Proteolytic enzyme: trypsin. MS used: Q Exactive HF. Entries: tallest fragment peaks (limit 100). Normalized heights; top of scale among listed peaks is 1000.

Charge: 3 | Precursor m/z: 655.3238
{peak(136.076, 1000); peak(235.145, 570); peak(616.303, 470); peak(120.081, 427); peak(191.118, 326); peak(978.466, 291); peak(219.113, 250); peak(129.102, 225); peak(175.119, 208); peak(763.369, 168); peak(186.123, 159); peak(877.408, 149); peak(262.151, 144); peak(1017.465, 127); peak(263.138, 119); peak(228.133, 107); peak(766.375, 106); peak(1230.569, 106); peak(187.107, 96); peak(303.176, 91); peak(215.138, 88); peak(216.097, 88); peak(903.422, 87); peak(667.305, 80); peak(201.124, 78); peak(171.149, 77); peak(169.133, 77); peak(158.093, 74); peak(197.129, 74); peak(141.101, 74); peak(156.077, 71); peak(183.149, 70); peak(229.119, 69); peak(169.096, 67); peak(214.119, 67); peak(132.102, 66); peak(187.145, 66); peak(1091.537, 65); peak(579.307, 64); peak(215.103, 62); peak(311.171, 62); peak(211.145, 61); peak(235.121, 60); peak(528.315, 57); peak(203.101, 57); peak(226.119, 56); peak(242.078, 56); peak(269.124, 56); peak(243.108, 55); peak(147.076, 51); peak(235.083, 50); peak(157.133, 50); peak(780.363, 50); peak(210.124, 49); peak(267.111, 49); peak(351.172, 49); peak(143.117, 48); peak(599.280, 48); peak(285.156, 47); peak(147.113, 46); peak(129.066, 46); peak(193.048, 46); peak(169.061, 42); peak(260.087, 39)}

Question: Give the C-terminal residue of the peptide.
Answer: Arginine, written R.

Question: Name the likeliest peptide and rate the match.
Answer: YVVDSGINVNHVEFESR
Confidence in the match: almost certain

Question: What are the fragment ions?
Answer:
136.076 → Imm-Y
235.145 → a2
120.081 → Imm-F
175.119 → y1
262.151 → y2
1017.465 → y8
263.138 → b2
766.375 → y6
1230.569 → y10
903.422 → y7
667.305 → y5
158.093 → y1-NH3
242.078 → int DSG-H2O
285.156 → int GIN
260.087 → int DSG

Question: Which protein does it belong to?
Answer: Alkaline protease 1 (alp1, P28296, Aspergillus fumigatus), residues 159 to 175.

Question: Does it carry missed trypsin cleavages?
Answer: No.

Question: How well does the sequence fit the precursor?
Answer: The theoretical m/z is 655.3218, which gives an error of +3.1 ppm.

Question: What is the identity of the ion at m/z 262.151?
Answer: Ion y2 is the peak at m/z 262.151: the last 2 residues (SR), charge 1+.